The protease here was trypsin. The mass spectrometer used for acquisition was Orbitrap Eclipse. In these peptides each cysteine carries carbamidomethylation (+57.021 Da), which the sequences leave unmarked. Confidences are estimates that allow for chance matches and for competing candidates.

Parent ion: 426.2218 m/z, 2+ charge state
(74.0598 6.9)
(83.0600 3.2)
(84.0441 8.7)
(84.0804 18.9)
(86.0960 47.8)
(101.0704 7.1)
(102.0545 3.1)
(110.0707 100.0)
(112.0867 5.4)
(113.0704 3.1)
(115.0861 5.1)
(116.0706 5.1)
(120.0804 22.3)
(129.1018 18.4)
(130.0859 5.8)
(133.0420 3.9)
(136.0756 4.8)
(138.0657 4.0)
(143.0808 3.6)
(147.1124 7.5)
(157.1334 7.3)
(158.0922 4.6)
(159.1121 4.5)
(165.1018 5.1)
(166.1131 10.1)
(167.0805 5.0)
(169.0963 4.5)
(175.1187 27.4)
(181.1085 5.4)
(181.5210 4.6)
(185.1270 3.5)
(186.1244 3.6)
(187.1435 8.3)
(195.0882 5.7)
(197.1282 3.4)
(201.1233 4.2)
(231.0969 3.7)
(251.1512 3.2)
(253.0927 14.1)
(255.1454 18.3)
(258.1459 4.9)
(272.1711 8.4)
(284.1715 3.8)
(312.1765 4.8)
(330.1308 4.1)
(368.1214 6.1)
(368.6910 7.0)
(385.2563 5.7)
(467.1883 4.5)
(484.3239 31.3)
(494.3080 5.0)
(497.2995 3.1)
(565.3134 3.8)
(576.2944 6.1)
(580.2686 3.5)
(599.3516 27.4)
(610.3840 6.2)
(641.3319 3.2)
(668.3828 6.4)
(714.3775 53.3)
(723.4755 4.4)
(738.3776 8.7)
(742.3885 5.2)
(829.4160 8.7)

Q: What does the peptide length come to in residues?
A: Peptide length = 7 residues.

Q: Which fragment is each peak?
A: 175.12 (y1 +R); 272.17 (y2 +P); 385.26 (y3 +L); 484.32 (y4 +V); 599.35 (y5 +D); 714.38 (y6 +D); 253.09 (b2 +HD); 368.12 (b3 +D); 467.19 (b4 +V); 580.27 (b5 +L); 158.09 (y1-NH3); 255.15 (y2-NH3); 330.13 (DDV internal); 86.10 (L/I immonium); 110.07 (H immonium); 112.09 (R-NH3 immonium)

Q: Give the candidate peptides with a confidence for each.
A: HDDVLPR
Certainty: 99%